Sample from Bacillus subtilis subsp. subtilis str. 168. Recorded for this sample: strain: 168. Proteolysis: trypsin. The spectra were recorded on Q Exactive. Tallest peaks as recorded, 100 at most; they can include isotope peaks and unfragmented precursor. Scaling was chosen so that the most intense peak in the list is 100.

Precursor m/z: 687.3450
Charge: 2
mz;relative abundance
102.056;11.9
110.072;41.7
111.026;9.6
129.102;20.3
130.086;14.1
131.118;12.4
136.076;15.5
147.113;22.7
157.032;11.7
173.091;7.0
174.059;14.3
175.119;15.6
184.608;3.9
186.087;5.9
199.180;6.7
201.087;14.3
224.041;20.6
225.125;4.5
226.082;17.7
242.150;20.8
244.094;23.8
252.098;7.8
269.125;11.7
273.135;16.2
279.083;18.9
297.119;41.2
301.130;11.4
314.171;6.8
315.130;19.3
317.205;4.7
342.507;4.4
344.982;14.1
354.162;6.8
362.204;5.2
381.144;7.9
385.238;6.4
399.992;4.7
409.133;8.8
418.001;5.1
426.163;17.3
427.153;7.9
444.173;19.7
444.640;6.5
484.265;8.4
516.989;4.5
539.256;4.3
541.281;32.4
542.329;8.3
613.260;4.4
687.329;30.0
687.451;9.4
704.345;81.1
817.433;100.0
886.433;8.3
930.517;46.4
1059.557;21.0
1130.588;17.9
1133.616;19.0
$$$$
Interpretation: ENAEIIYGHTAR (firm)
Mods: none | Molecular formula: C59H92N18O20 | Precursor mass error: +1.4 ppm | Matched intensity: 59% | Backbone bonds with an ion: 8 of 11 | Source protein: Putative mannose-6-phosphate isomerase YvyI (yvyI, P39841) | Residues: 125-136 | Protein's organism: Bacillus subtilis | Neutral mass: 1372.675 Da | Order taken from the database: E1-N2, H9-A11
Assigned peaks: [(102.056, "a1"), (110.072, "imm. H"), (136.076, "imm. Y"), (173.091, "internal TA"), (175.119, "y1"), (186.087, "internal NA"), (201.087, "internal AE"), (226.082, "b2-H2O"), (244.094, "b2"), (297.119, "b3-H2O"), (314.171, "internal AEI"), (315.130, "b3"), (426.163, "b4-H2O"), (427.153, "b4-NH3"), (444.173, "b4"), (484.265, "y4"), (541.281, "y5"), (704.345, "y6"), (817.433, "y7"), (930.517, "y8"), (1059.557, "y9"), (1130.588, "y10")]